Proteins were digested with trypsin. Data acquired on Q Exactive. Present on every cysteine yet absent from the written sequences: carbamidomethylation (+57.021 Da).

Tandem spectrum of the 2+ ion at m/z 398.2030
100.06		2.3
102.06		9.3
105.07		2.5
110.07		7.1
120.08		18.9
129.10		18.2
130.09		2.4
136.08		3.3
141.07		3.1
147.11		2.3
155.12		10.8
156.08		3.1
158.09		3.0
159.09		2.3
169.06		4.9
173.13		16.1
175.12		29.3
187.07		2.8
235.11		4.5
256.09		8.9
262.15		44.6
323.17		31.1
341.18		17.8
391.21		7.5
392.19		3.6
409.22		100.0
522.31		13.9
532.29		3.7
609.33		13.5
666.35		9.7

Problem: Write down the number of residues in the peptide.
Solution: It has 7 residues.

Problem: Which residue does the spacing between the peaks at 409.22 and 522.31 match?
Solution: Here the gap is 113.09, a match for leucine or isoleucine (L/I) with its residue mass of 113.08.

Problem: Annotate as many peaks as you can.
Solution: y3 at 409.22 | y2 at 262.15 | y1 at 175.12 | immonium F at 120.08 | y4 at 522.31 | y5 at 609.33 | y6 at 666.35 | a1 at 102.06 | b3-H2O at 256.09 | y3-H2O at 391.21 | b2-H2O at 169.06 | int FS at 235.11 | y3-NH3 at 392.19 | y1-NH3 at 158.09 | b2 at 187.07

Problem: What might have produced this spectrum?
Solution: EGSIFSR
ID confidence: 0.99

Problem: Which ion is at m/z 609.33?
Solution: The peak at m/z 609.33 is assigned to y5, which represents the last 5 residues (SIFSR), charge 1+.